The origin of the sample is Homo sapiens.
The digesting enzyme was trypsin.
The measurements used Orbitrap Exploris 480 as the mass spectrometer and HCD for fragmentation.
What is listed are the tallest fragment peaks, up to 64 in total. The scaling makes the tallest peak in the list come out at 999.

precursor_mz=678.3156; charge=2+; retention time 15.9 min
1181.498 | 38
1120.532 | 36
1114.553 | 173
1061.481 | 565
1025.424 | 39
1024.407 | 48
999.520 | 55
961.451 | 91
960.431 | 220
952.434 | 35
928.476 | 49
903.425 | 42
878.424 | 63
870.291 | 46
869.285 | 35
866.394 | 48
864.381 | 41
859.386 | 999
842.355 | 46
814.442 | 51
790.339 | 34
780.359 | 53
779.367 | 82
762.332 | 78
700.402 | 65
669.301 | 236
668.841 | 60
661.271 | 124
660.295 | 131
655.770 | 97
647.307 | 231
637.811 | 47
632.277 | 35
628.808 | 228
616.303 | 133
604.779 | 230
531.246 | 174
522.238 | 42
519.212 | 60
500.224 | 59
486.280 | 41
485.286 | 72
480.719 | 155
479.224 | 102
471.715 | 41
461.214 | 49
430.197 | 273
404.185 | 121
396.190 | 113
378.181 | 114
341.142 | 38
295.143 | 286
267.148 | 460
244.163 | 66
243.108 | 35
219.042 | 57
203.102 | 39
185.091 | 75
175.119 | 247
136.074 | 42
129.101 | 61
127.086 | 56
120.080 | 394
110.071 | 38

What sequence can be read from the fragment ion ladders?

Charge 2+ and m/z 678.3156 put the neutral mass of the precursor at 1354.617 Da.

y ladder, starting at 19.018 for water plus a proton, read from the C-terminus:
y1 175.119: +156.101 = R
y3 404.185: +229.066 = perhaps D + N (order unknown)
y4 519.212: +115.027 = D
y5 647.307: +128.095 = K
y6 762.332: +115.025 = D
y7 859.386: +97.054 = P
y8 960.431: +101.045 = T
y9 1061.481: +101.050 = T
What is left from the last y ion to MH+: 294.14 = perhaps F + F

b series, reading in from the N-terminus, initial value a proton (1.007):
b2 295.143: +294.136 = perhaps F + F
b3 396.190: +101.047 = T
b 952.434: +556.244 = a gap (residues unknown)
b 1181.498: +229.064 = perhaps D + N (order unknown)
Last b ion to MH+ minus water: 156.12 = R

Combined: <294.136>TTPDKD<229.064>R. These steps give only the mass of each gap.

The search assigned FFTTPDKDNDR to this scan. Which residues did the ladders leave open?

- FF: calculated 294.137, observed 294.136
- ND: calculated 229.070, observed 229.064
Peptide mass: 1354.615 Da (calculated).

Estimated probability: 0.99
Interpreted peaks: y7 = 859.39, y9 = 1061.48, a2 = 267.15, F immonium = 120.08, b2 = 295.14, y7(2+) = 430.20, y1 = 175.12, parent-H2O(2+) = 669.30, y5 = 647.31, y10(2+) = 604.78, y8 = 960.43, y9(2+) = 531.25, y8(2+) = 480.72, y3 = 404.19, b3-H2O = 378.18, b3 = 396.19, b4-H2O = 479.22, y6 = 762.33, TT-H2O internal = 185.09, y4 = 519.21, y7-NH3 = 842.36, y9-H2O(2+) = 522.24, y8-H2O(2+) = 471.72, TT internal = 203.10, b10 = 1181.50, b8 = 952.43